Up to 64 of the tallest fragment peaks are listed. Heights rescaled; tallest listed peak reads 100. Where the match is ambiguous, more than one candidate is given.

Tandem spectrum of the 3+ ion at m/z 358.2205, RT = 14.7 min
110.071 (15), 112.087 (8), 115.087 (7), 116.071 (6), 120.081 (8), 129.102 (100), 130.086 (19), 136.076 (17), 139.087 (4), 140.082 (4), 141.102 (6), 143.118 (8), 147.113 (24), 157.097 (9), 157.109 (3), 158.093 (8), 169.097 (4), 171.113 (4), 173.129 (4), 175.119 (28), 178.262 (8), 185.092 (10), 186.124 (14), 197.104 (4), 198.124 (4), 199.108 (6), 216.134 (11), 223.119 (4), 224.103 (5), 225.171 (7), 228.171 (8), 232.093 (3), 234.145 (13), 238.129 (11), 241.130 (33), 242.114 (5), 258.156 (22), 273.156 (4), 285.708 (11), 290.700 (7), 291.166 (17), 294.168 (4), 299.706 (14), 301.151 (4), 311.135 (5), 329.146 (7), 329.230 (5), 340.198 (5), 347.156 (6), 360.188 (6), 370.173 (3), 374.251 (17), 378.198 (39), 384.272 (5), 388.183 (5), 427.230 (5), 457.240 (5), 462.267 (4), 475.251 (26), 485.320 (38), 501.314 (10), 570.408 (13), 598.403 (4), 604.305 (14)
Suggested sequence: TRVKLPSGSK (firm, 99%)
Calculated mass: 1071.6400 Da | Error: -0.3 ppm | From protein: Large ribosomal subunit protein uL2 (RPL8, P62917) | Residues: 146-155
Fragment ions: 147.113 (y1 +K) | 234.145 (y2 +S) | 291.166 (y3 +G) | 378.198 (y4 +S) | 475.251 (y5 +P) | 238.129 (y5²⁺) | 258.156 (b2 +TR) | 485.320 (b4 +VK) | 598.403 (b5 +L) | 299.706 (b5²⁺) | 129.102 (y1-H2O) | 130.086 (y1-NH3) | 216.134 (y2-H2O) | 273.156 (y3-H2O) | 360.188 (y4-H2O) | 457.240 (y5-H2O) | 241.130 (b2-NH3) | 340.198 (b3-NH3) | 290.700 (b5-H2O²⁺) | 329.230 (a3) | 570.408 (a5) | 157.097 (int(PS-CO)) | 185.092 (int(PS)) | 224.103 (int(PSG-H2O)) | 228.171 (int(VK)) | 232.093 (int(SGS)) | 242.114 (int(PSG)) | 329.146 (int(PSGS)) | 384.272 (int(RVK)) | 112.087 (imm(R-NH3))

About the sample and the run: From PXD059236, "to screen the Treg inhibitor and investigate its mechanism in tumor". The sample is from Homo sapiens. The sample: strain: HEK293T expressing RUNX1-Clu-Myc; genotype: overexpression of RUNX1-Clu-Myc; treatment: MG132 then Lanatoside C; dose: MG132 5 µM; time: MG132 1 h, then Lanatoside C 6 h. The proteins were cleaved with trypsin. The instrument in this experiment was Orbitrap Fusion Lumos; ions were fragmented by HCD.